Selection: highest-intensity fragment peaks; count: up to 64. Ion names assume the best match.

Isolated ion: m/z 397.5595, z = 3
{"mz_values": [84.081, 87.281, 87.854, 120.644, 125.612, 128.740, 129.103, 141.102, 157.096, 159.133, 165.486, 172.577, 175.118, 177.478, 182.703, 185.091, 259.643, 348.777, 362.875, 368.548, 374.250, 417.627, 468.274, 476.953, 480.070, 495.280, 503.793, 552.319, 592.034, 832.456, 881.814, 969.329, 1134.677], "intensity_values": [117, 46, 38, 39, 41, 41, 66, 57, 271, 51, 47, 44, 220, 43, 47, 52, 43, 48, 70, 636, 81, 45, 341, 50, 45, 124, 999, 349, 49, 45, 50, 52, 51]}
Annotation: 175.118 is y1 +R; 374.250 is y3 +AK; 468.274 is y7^2+; 503.793 is y8^2+ +A; 552.319 is y9^2+ +P; 368.548 is y9^3+; 185.091 is b2 +SP; 495.280 is y8-NH3^2+; 157.096 is a2; 84.081 is immonium K-NH3
Possible peptides:
  SPAYREIAKR [99%]
Mods: none
Formula: C52H87N17O15
Precursor error: -0.1 ppm
Share of listed intensity explained: 74%
Bond coverage: 5 of 9
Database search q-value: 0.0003
Observed mass: 1189.657 Da

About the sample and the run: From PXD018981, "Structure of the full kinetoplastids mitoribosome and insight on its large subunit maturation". Species listed for the study: Leishmania tarentolae and Trypanosoma cruzi cruzi. The digestion used trypsin. The spectra were recorded on Q Exactive.